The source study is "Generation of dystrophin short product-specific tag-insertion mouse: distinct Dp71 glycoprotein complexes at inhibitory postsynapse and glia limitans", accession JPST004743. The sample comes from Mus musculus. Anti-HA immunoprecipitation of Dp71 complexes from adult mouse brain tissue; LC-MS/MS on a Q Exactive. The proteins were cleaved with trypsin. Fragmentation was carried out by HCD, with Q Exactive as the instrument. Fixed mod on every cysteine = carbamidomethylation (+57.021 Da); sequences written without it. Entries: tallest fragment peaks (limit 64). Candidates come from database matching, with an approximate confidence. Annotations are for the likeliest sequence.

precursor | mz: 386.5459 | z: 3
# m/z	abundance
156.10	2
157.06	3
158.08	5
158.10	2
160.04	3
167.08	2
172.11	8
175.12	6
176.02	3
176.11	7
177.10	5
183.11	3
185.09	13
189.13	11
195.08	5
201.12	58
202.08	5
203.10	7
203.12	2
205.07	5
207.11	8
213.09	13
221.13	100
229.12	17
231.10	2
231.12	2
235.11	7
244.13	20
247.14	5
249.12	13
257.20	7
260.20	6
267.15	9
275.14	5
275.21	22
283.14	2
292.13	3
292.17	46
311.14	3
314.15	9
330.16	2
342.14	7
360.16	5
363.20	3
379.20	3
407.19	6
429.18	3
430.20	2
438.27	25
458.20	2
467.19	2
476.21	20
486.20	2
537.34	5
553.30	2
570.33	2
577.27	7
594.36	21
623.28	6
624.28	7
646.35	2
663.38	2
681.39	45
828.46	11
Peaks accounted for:
275.21  y2 +KK
438.27  y3 +Y
537.34  y4 +V
594.36  y5 +G
681.39  y6 +S
828.46  y7 +F
229.12  b2 +VE
330.16  b3 +T
257.20  y2-H2O
663.38  y6-H2O
201.12  a2
244.13  internal-SGV
407.19  internal-SGVY
Best candidate: VETFSGVYKK
Posterior probability: 0.99
Alternatives: none in contention
Mods: none | Elemental formula: C54H84N12O16 | Monoisotopic mass: 1156.6128 Da | Error: +2.6 ppm | Stretches of unproven order: V1-E2